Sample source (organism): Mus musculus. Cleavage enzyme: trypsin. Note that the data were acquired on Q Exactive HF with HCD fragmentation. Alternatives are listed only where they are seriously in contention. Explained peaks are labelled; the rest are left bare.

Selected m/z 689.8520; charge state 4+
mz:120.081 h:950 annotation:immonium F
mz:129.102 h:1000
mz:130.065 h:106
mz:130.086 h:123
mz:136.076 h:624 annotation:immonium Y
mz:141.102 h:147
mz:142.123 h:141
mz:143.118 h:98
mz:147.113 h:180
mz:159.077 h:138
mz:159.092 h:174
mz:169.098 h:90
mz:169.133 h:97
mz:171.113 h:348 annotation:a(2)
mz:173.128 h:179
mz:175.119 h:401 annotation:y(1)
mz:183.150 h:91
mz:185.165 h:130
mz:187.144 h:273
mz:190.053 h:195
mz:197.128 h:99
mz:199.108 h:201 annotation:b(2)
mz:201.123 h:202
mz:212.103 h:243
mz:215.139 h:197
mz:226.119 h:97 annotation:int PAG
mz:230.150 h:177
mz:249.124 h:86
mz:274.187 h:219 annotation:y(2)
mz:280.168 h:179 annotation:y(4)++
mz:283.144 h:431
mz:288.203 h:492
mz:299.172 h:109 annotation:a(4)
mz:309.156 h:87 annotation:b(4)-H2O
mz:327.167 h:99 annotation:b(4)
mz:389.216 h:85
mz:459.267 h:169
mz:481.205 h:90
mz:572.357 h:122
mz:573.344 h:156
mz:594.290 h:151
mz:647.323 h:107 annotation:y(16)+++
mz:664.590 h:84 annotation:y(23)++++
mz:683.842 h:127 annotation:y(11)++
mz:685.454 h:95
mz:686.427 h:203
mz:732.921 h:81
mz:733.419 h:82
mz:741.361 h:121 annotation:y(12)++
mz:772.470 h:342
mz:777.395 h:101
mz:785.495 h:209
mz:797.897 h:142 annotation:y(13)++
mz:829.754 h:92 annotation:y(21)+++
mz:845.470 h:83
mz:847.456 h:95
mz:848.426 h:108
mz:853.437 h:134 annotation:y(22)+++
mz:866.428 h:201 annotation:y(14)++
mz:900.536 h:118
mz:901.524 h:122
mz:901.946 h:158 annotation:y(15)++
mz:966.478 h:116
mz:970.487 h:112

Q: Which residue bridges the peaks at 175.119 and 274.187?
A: Taking the difference yields 99.068, in agreement with valine (V), residue mass 99.068.

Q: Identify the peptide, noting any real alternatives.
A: TPAGTILYHAHLDIEAFTMDREVR - firm, 99%